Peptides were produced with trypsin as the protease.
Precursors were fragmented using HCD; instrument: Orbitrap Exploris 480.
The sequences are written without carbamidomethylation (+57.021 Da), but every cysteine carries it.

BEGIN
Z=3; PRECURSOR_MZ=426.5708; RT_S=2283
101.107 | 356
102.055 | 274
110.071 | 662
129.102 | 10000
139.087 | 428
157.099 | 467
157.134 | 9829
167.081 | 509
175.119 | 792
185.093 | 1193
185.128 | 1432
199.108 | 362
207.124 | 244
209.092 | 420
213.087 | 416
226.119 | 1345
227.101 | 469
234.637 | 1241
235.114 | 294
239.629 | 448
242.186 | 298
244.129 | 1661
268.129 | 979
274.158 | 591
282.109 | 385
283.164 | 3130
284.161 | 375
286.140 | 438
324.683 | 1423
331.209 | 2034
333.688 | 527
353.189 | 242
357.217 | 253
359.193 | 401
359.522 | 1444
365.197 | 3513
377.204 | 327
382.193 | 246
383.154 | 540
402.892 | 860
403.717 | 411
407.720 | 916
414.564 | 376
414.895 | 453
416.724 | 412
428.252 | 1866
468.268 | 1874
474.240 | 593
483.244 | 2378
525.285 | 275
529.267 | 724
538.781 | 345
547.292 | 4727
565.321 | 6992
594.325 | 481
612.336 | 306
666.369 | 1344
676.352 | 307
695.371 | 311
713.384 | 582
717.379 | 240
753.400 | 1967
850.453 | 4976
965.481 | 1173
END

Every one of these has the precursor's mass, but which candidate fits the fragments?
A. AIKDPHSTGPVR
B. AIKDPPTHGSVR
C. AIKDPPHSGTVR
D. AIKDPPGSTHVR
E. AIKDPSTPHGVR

AIKDPSTPHGVR, option E. How many b and y ions does each candidate match? 9 for A, 9 for B, 9 for C, 9 for D and 18 for E.

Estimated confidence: near certain, 99%
Labelled peaks:
157.134  a2
565.321  y5
850.453  y8
547.292  y10++
365.197  y10+++
283.164  y5++
483.244  y9++
331.209  y3
753.400  y7
468.268  y4
428.252  b4
244.129  KD internal
185.128  b2
324.683  y6-H2O++
666.369  y6
234.637  y4++
185.093  PS internal
965.481  y9
268.129  PST-H2O internal
402.892  y11+++
175.119  y1
110.071  imm(H)
474.240  y9-H2O++
713.384  b7
333.688  y6++
167.081  PS-H2O internal
594.325  b6-H2O
286.140  PST internal
213.087  DP internal
416.724  y8-H2O++
199.108  TP internal
101.107  imm(K)
538.781  y10-NH3++
377.204  y7++
695.371  b7-H2O
612.336  b6
242.186  IK internal
357.217  IKD internal